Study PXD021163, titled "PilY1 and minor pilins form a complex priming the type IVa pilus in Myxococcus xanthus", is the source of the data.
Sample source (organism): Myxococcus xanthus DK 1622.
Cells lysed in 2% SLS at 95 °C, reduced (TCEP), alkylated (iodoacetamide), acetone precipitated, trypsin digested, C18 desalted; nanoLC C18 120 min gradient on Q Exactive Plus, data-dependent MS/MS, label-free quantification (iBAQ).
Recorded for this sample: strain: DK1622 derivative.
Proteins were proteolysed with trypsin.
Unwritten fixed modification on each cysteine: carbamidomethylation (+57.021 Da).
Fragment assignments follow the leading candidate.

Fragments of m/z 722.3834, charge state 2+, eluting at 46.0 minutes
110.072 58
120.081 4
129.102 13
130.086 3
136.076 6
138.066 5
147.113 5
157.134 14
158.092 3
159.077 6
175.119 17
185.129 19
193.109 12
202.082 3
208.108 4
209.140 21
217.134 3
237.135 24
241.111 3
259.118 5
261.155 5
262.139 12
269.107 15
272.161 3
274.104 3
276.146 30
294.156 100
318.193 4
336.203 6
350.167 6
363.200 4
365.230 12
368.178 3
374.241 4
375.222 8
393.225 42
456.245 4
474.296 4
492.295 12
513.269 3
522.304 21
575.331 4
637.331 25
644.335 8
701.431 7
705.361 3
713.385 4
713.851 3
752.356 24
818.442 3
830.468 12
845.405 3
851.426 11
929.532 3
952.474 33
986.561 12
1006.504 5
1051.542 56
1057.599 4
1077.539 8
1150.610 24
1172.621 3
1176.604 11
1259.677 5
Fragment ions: 175.119 (y1); 522.304 (y4); 637.331 (y5); 752.356 (y6); 851.426 (y7); 952.474 (y8); 1051.542 (y9); 1150.610 (y10); 644.335 (y11^2); 294.156 (b3); 393.225 (b4); 492.295 (b5); 158.092 (y1-NH3); 276.146 (b3-H2O); 575.331 (b6-H2O); 129.102 (a2); 365.230 (a4); 713.385 (precursor-H2O^2); 157.134 (int. LA-CO); 185.129 (int. LA); 209.140 (int. VH-CO); 237.135 (int. VH); 336.203 (int. VHV); 110.072 (imm H); 136.076 (imm Y)
Match: GVHVVTVN(deam)DYLAR - near certain
Modified residues: deamidation on N8 | Elemental formula: C64H102N18O20 | Mass error: +0.3 ppm | Intensity explained: 73% | Cleavages seen: 9 of 12 | Protein match: Protein translocase subunit SecA (secA, Q1D1H8) | Position in protein: 125-137 | Residues the ladder does not order: G1-V2, Y10-A12